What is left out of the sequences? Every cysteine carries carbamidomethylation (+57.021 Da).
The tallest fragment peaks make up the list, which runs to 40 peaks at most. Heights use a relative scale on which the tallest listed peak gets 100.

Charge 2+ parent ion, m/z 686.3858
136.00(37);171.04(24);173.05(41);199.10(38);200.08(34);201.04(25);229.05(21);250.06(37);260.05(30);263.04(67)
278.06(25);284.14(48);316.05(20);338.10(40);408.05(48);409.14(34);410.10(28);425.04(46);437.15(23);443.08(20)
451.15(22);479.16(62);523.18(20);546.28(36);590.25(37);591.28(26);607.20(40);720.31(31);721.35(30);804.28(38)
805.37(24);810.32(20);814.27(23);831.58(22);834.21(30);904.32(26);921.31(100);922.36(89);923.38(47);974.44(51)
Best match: (pyro)-QILISNLQAGGFK
Reliability: firm, 99%
Modified residues: cyclisation to pyroglutamate on the N-terminus
Chemical formula: C63H102N16O18
Protein match: Radical SAM (Tery_4389, Q10WJ6)
Protein positions: 41-53
Protein's organism: Trichodesmium erythraeum
Neutral mass: 1370.757 Da
Residues whose order the peaks leave open: Q1-L3, G10-K13
Peak identities: 338.10 = b3, 408.05 = y4, 451.15 = b4, 479.16 = y5, 607.20 = y6, 720.31 = y7, 834.21 = y8, 904.32 = y9-17, 921.31 = y9

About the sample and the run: The analysed material came from Trichodesmium erythraeum IMS101. Experimental condition: strain: IMS101. Proteolysis: trypsin. The mass spectrometer was Orbitrap Fusion. The fragment scans are low resolution (about ±0.5 m/z).